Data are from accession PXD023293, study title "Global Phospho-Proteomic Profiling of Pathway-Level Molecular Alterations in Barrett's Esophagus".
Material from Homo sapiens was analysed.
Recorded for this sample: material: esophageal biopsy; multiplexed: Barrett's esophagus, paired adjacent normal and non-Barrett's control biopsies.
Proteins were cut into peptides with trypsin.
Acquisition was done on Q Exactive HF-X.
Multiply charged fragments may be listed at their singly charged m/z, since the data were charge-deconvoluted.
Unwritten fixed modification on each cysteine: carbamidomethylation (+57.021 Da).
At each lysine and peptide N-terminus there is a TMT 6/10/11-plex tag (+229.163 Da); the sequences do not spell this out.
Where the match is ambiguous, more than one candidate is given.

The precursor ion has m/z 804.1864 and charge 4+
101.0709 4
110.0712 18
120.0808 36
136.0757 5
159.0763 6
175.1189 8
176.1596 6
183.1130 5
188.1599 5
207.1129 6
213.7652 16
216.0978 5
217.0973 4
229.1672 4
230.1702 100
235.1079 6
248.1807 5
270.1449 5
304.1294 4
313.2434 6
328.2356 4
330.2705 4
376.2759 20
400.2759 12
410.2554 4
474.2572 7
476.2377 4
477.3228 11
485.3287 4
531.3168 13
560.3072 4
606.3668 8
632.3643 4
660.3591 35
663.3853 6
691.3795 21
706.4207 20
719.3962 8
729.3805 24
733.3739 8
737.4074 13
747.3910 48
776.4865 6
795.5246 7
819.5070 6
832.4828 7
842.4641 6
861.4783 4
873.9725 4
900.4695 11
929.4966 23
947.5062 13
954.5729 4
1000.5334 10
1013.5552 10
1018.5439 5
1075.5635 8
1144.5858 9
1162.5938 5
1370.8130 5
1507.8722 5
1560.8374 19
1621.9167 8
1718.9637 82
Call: GLMESISAGSFSVPGGHKLYMETK, 99%
Modifications: only the fixed ones
Calculated mass: 3212.7182 Da
Mass error: -0.5 ppm
Backbone bonds with an ion: 18 of 23
Protein: Guanylate-binding protein 6 (GBP6, Q6ZN66)
Protein positions: 416-439
Taxon: Homo sapiens
Neutral mass: 3212.716 Da
Peak assignments: 376.2759 (y1); 477.3228 (y2); 606.3668 (y3); 737.4074 (y4); 900.4695 (y5); 1013.5552 (y6); 1370.8130 (y7); 1507.8722 (y8); 1621.9167 (y10); 1718.9637 (y11); 400.2759 (b2); 531.3168 (b3); 660.3591 (b4); 747.3910 (b5); 947.5062 (b7); 1018.5439 (b8); 1075.5635 (b9); 1162.5938 (b10); 719.3962 (y4-H2O); 729.3805 (b5-H2O); 842.4641 (b6-H2O); 929.4966 (b7-H2O); 1000.5334 (b8-H2O); 1144.5858 (b10-H2O); 632.3643 (a4); 159.0763 (int SA); 207.1129 (int SF-CO); 216.0978 (int SAG); 217.0973 (int SF-H2O); 235.1079 (int SF); 706.4207 (int PGGHK); 819.5070 (int PGGHKL); 110.0712 (imm. H); 120.0808 (imm. F); 136.0757 (imm. Y); 230.1702 (whole tag)